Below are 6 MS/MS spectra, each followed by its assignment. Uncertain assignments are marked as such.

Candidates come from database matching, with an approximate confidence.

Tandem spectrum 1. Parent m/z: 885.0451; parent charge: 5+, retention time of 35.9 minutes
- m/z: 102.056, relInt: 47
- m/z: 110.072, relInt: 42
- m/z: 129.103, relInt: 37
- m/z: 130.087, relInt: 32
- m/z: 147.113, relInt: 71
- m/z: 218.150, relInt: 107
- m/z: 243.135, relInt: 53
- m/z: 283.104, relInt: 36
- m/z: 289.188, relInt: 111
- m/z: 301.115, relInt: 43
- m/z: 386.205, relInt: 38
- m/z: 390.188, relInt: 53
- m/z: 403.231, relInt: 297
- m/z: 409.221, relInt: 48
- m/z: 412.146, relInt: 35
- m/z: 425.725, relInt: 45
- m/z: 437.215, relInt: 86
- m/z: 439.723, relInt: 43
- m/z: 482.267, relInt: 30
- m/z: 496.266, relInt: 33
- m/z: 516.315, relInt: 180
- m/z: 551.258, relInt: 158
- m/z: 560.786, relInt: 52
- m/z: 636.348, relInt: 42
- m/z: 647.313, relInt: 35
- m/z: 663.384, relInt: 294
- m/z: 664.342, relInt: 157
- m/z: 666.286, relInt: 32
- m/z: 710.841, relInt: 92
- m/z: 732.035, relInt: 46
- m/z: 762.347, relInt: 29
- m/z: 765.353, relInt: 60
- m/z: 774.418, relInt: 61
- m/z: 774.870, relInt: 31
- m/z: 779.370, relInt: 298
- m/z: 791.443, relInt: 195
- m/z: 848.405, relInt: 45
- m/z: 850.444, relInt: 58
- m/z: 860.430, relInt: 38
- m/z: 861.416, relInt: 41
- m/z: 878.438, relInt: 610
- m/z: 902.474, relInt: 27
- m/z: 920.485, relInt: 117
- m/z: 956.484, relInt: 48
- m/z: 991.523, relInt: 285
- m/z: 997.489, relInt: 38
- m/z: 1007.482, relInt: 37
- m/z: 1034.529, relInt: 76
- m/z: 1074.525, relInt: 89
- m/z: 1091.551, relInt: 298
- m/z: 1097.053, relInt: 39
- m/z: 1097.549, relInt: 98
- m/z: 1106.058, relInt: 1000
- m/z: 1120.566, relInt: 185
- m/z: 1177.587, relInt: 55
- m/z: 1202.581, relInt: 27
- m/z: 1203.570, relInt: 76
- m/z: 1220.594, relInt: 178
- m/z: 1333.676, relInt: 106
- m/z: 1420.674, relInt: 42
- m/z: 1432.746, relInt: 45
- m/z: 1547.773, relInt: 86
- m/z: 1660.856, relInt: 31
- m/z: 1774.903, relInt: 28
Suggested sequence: KC[Carbamidomethyl]TVIGGSGFLGQHMVEQLLERGYTVNVFDIHQGFDNPR picked at isotope +2 [50%]
Annotation: 386.205 (y3 +NPR), 1007.482 (b10), 1120.566 (b11 +L), 560.786 (b11^2), 1177.587 (b12 +G), 1074.525 (b29^3), 110.072 (imm(H))

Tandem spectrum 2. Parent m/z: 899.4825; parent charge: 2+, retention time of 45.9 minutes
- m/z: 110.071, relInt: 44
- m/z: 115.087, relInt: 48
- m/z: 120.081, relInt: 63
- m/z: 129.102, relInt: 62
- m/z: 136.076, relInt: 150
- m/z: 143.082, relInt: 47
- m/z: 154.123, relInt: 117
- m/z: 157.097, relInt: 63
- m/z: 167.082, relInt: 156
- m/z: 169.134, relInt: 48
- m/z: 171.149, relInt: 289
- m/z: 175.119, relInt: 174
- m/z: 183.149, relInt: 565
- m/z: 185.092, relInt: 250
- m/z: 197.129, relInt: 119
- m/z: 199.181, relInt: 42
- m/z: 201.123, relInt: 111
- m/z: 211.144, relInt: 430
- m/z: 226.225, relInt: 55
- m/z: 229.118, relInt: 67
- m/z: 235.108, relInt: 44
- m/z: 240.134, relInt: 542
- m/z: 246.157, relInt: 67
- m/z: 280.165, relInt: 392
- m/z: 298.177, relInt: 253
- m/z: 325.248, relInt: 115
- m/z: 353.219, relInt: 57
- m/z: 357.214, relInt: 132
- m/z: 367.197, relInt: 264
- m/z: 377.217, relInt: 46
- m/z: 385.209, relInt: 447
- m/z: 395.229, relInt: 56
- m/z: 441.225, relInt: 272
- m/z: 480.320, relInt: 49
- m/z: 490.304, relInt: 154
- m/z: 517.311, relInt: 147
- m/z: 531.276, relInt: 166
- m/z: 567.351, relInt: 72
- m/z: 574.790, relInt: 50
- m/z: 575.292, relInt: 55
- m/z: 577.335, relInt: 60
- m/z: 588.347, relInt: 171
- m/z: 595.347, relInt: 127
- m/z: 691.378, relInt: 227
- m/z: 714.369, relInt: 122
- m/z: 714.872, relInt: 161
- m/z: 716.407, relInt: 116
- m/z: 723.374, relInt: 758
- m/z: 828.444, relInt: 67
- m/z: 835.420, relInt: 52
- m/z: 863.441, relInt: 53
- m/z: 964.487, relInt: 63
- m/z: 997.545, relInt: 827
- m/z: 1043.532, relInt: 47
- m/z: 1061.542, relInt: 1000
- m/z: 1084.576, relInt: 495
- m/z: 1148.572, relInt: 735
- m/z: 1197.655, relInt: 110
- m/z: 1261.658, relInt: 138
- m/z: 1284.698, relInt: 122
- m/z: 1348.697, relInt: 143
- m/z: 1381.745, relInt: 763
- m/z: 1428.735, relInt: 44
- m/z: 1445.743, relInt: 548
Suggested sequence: [Carbamyl]-VPLPSLSPTM[Oxidation]QAGTIAR [85%]
Bond coverage: 14 of 16; Protein: Dihydrolipoyllysine-residue acetyltransferase component of pyruvate dehydrogenase complex, mitochondrial (Dlat, Q8BMF4); Residues whose order the peaks leave open: G13-I15
Annotation: 175.119 (y1 +R), 246.157 (y2 +A), 517.311 (y5 +GTI), 588.347 (y6 +A), 716.407 (y7 +Q), 863.441 (y8 +M[Oxidation]), 964.487 (y9 +T), 1061.542 (y10 +P), 531.276 (y10^2), 1148.572 (y11 +S), 574.790 (y11^2), 1261.658 (y12 +L), 1348.697 (y13 +S), 1445.743 (y14 +P), 723.374 (y14^2), 828.444 (y16^2 +PL), 143.082 (b1 +[Carbamyl]-V), 240.134 (b2 +P), 353.219 (b3 +L), 997.545 (y10-CH4SO), 1043.532 (y10-H2O), 1084.576 (y11-CH4SO), 1197.655 (y12-CH4SO), 1284.698 (y13-CH4SO), 1381.745 (y14-CH4SO), 691.378 (y14-CH4SO^2), 714.369 (y14-H2O^2), 115.087 (a1), 157.097 (int PS-CO), 167.082 (int PS-H2O), 183.149 (int PL-CO), 185.092 (int PS), 201.123 (int SL), 211.144 (int PL), 280.165 (int LPS-H2O), 298.177 (int LPS), 385.209 (int PSLS), 395.229 (int PLPS), 595.347 (int PLPSLS), 575.292 (y11^2 iso1), 714.872 (y14-H2O^2 iso1)

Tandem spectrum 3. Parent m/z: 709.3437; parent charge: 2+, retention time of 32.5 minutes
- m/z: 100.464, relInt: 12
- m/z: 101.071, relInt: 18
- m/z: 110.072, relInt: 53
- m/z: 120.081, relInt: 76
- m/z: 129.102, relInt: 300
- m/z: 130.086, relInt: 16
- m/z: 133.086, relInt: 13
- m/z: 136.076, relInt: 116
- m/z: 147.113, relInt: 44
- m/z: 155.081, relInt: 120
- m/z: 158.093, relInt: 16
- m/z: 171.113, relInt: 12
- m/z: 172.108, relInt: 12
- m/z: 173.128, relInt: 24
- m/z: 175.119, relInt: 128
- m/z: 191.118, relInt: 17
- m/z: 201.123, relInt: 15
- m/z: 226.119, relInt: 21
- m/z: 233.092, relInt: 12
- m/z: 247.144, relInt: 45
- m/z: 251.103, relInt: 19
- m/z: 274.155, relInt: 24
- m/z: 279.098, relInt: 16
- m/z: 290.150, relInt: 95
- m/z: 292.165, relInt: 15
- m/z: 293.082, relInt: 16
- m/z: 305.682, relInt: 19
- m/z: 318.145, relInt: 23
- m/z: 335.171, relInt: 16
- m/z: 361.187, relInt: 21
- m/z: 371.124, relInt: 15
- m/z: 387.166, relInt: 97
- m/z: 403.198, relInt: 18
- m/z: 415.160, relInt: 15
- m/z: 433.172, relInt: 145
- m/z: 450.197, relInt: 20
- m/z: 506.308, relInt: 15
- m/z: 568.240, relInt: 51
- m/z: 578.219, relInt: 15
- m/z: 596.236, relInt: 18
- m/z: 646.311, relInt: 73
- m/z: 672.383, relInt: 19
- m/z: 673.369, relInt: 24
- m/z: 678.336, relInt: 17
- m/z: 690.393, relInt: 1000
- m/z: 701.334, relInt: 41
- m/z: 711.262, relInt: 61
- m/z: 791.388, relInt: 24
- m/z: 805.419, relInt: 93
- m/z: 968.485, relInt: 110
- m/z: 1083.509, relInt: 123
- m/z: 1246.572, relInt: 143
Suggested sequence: [Carbamyl]-KYDYDPSFAIR [90%]
Bond coverage: 7 of 10; Protein: 5'-nucleotidase domain containing 2 (Nt5dc2, A0A2I3BR81); Residues whose order the peaks leave open: P6-S7, F8-I10
Annotation: 175.119 (y1 +R), 506.308 (y4 +FAI), 690.393 (y6 +PS), 805.419 (y7 +D), 968.485 (y8 +Y), 1083.509 (y9 +D), 1246.572 (y10 +Y), 172.108 (b1 +[Carbamyl]-K), 335.171 (b2 +Y), 450.197 (b3 +D), 158.093 (y1-NH3), 672.383 (y6-H2O), 673.369 (y6-NH3), 318.145 (b2-NH3), 433.172 (b3-NH3), 596.236 (b4-NH3), 711.262 (b5-NH3), 251.103 (int YD-CO), 279.098 (int YD), 403.198 (int PSFA), 120.081 (imm(F)), 136.076 (imm(Y))

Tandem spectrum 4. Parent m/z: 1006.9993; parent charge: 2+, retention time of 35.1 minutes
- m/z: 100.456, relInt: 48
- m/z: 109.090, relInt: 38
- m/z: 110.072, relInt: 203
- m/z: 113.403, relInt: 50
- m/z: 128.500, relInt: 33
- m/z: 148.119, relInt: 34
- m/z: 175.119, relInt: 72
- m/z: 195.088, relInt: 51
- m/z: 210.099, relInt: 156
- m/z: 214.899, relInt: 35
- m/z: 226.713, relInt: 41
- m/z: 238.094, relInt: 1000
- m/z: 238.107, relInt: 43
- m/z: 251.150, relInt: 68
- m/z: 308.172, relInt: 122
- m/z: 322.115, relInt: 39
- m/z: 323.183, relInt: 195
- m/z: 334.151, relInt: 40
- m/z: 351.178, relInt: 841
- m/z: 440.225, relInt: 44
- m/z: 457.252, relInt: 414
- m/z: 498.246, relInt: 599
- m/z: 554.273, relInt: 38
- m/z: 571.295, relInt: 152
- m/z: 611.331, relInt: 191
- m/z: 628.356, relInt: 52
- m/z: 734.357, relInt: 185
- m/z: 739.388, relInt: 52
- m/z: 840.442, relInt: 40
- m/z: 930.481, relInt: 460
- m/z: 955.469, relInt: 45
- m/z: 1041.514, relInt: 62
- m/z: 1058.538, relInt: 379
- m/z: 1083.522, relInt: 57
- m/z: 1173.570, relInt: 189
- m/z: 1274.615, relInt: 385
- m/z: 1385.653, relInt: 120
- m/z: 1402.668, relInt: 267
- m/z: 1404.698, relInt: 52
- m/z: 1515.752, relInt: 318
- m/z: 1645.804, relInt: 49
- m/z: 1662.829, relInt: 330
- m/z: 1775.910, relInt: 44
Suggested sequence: [Carbamyl]-GHIFVQTDQPIYNPGQR [40%]
Annotation: 175.119 (y1 +R), 457.252 (y4 +PGQ), 571.295 (y5 +N), 734.357 (y6 +Y), 1515.752 (y13), 1662.829 (y14 +F), 1775.910 (y15 +I), 238.094 (b2 +[Carbamyl]-GH), 351.178 (b3 +I), 498.246 (b4 +F), 440.225 (y4-NH3), 554.273 (y5-NH3), 1645.804 (y14-NH3), 210.099 (a2), 323.183 (a3), 251.150 (int HI), 110.072 (imm(H))

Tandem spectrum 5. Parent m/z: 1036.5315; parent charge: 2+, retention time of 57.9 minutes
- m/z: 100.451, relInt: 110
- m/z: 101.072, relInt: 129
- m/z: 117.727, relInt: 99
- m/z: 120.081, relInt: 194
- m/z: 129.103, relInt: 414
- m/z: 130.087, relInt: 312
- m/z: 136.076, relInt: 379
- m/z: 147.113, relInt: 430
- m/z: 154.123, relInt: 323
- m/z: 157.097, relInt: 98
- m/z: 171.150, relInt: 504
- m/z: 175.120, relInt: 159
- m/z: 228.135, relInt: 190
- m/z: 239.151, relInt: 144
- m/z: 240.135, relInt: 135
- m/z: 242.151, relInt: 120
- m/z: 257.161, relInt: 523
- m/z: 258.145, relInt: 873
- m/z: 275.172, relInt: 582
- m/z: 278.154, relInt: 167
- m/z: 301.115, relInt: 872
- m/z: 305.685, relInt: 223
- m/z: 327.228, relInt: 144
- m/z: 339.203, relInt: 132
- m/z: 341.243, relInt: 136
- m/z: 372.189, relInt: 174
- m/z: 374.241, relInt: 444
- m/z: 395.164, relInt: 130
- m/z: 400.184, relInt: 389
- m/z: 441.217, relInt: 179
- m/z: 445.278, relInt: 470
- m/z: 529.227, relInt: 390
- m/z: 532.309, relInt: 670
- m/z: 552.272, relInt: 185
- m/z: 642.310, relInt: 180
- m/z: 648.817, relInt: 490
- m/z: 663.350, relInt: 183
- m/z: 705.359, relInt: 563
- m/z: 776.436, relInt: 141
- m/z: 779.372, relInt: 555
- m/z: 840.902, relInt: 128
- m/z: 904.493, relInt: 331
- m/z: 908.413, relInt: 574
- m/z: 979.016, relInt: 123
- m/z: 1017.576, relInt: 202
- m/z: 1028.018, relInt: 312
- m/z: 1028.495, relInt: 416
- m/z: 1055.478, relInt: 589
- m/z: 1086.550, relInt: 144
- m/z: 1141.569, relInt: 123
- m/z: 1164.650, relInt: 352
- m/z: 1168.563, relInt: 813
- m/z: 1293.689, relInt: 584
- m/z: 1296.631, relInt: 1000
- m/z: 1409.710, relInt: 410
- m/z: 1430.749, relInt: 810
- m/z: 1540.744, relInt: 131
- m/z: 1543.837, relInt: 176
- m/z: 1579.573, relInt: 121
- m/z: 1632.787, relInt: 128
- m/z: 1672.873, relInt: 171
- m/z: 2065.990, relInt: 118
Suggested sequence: N[Deamidated]GQVELHEFLQLMSAVQK [99%]
Bond coverage: 16 of 17; Protein: Glycerol-3-phosphate dehydrogenase, mitochondrial (Gpd2, Q64521); Residues whose order the peaks leave open: G2-Q3
Annotation: 147.113 (y1 +K), 275.172 (y2 +Q), 374.241 (y3 +V), 445.278 (y4 +A), 532.309 (y5 +S), 663.350 (y6 +M), 776.436 (y7 +L), 904.493 (y8 +Q), 1017.576 (y9 +L), 1164.650 (y10 +F), 1293.689 (y11 +E), 1430.749 (y12 +H), 1543.837 (y13 +L), 1672.873 (y14 +E), 979.016 (y17^2 +GQV), 301.115 (b3 +N[Deamidated]GQ), 400.184 (b4 +V), 529.227 (b5 +E), 642.310 (b6 +L), 779.372 (b7 +H), 908.413 (b8 +E), 1055.478 (b9 +F), 1168.563 (b10 +L), 1296.631 (b11 +Q), 648.817 (b11^2), 1409.710 (b12 +L), 705.359 (b12^2), 1540.744 (b13 +M), 129.103 (y1-H2O), 130.087 (y1-NH3), 257.161 (y2-H2O), 258.145 (y2-NH3), 840.902 (b15-H2O^2), 372.189 (a4), 1028.018 (parent-NH3^2), 228.135 (int QV), 242.151 (int LQ), 101.072 (imm(Q)), 120.081 (imm(F))

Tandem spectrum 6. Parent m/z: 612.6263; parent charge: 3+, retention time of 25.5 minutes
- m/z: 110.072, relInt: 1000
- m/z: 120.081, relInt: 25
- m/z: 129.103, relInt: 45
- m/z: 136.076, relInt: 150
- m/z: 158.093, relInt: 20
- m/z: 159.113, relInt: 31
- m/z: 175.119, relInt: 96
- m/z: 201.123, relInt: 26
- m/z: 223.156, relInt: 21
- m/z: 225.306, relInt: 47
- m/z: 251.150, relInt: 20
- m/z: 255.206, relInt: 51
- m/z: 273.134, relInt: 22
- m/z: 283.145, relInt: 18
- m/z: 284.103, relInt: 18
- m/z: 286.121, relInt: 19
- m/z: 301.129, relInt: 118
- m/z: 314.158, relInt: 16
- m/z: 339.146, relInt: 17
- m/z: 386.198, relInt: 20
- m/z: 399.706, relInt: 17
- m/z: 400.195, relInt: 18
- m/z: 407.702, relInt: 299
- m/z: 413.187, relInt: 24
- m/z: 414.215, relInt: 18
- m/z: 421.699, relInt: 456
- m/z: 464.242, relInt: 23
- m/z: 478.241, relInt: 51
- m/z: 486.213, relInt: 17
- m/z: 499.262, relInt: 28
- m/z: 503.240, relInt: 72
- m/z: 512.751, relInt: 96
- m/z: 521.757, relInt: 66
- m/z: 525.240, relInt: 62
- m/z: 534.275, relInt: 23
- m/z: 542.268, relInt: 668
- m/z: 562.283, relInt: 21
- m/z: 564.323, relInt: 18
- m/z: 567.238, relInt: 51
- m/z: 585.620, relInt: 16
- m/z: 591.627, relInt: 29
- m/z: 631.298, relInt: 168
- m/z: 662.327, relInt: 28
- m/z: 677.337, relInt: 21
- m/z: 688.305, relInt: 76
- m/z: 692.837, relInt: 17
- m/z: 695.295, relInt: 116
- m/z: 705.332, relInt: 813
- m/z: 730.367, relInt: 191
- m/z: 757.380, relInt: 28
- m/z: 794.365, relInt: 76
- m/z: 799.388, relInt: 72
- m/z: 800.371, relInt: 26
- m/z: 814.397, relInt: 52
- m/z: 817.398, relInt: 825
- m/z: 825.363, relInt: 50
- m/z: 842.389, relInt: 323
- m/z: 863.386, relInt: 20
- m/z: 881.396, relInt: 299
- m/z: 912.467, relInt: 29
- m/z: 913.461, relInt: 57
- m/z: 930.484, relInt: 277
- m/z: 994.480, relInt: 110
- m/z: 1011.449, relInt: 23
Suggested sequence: [Carbamyl]-NRLDYHISVQNM[Oxidation]MR [45%] or [Carbamyl]-NRLDYHISVQNMM[Oxidation]R [40%]
The doubt is over which residue is modified.
Protein: ATP synthase peripheral stalk subunit b, mitochondrial (Atp5pb, Q9CQQ7)
Annotation (top candidate): 175.119 (y1 +R), 567.238 (y4 +NM[Oxidation]M), 695.295 (y5 +Q), 794.365 (y6 +V), 881.396 (y7 +S), 994.480 (y8 +I), 314.158 (b2 +[Carbamyl]-NR), 542.268 (b4 +LD), 705.332 (b5 +Y), 842.389 (b6 +H), 421.699 (b6^2), 478.241 (b7^2 +I), 521.757 (b8^2 +S), 158.093 (y1-NH3), 503.240 (y4-CH4SO), 631.298 (y5-CH4SO), 730.367 (y6-CH4SO), 817.398 (y7-CH4SO), 863.386 (y7-H2O), 930.484 (y8-CH4SO), 525.240 (b4-NH3), 688.305 (b5-NH3), 825.363 (b6-NH3), 413.187 (b6-NH3^2), 512.751 (b8-H2O^2), 562.283 (b9-H2O^2), 677.337 (a5), 814.397 (a6), 201.123 (int IS), 223.156 (int HI-CO), 251.150 (int HI), 273.134 (int YH-CO), 301.129 (int YH), 414.215 (int YHI), 110.072 (imm(H)), 136.076 (imm(Y))

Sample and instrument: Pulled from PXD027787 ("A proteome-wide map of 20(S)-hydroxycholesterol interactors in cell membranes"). Species: Mus musculus. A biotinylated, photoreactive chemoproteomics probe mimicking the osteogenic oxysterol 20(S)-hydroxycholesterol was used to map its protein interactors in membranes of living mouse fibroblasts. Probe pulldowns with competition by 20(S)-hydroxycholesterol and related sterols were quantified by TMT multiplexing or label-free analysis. Biotinylated probe pulldowns from NIH3T3 cell lysates; on-bead reduction, alkylation and trypsin digestion; C18 stage-tip desalting; TMT6/TMT10 labelling or label-free; Orbitrap Eclipse with real-time search and Q Exactive HF. Conditions of this sample: strain: NIH3T3; material: cell lysate; extract: biotinylated 20(S)-hydroxycholesterol probe pulldown. Protease for the digest: trypsin. Dissociation method: HCD.